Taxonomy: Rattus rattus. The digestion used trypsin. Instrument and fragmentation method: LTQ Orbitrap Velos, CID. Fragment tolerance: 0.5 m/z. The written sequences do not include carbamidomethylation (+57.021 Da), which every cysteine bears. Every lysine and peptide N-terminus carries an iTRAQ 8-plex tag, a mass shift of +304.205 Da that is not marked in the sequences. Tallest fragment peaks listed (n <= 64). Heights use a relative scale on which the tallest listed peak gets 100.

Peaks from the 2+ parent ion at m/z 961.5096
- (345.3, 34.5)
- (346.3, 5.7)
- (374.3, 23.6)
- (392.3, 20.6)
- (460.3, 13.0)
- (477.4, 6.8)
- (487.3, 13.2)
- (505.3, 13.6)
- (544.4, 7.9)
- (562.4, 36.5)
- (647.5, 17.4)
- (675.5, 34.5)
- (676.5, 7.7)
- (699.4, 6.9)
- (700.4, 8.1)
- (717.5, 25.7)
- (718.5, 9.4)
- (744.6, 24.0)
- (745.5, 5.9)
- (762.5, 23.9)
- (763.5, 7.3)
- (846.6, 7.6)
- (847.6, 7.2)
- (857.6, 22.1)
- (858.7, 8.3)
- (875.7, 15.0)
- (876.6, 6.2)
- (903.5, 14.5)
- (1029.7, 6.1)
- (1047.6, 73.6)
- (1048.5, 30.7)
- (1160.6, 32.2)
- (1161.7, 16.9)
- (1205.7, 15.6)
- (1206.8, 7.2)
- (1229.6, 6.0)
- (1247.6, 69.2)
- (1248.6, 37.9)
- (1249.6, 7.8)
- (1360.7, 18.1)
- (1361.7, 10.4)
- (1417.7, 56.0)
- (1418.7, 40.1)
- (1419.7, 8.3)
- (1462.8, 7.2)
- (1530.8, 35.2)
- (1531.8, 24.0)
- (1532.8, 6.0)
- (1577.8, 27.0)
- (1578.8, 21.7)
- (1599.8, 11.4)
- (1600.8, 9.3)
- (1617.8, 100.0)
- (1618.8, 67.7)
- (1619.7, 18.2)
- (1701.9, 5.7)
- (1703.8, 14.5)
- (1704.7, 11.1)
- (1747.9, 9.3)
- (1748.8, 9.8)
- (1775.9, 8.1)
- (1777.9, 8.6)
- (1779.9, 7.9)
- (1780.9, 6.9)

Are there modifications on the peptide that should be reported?
Modifications to report: none.

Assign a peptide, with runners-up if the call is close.
SLGLSLSGGEQEDAVR
Conf.: secure
Runners-up: nothing close

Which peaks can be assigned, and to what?
1047.6 (y10), 1247.6 (y12), 1417.7 (y14), 1418.7 (y14 iso1), 1248.6 (y12 iso1), 562.4 (b3), 1530.8 (y15), 345.3 (y3), 675.5 (b4), 1160.6 (y11), 1048.5 (y10 iso1), 1577.8 (b13), 717.5 (y6), 744.6 (b5-H2O), 1531.8 (y15 iso1), 762.5 (b5), 857.6 (b6-H2O), 1578.8 (b13 iso1), 392.3 (b1), 1360.7 (y13), 647.5 (a4), 1161.7 (y11 iso1), 1205.7 (b10), 875.7 (b6), 903.5 (y8), 505.3 (b2), 487.3 (b2-H2O), 460.3 (y4), 1361.7 (y13 iso1), 1748.8 (b15 iso1), 718.5 (y6 iso1), 1747.9 (b15), 858.7 (b6-H2O iso1), 700.4 (y6-NH3 or y14-H2O++), 544.4 (b3-H2O), 676.5 (b4 iso1), 846.6 (y7), 763.5 (b5 iso1), 1462.8 (b12), 1206.8 (b10 iso1), 699.4 (y6-H2O), 477.4 (a2), 876.6 (b6 iso1), 1229.6 (y12-H2O), 745.5 (b5-H2O iso1)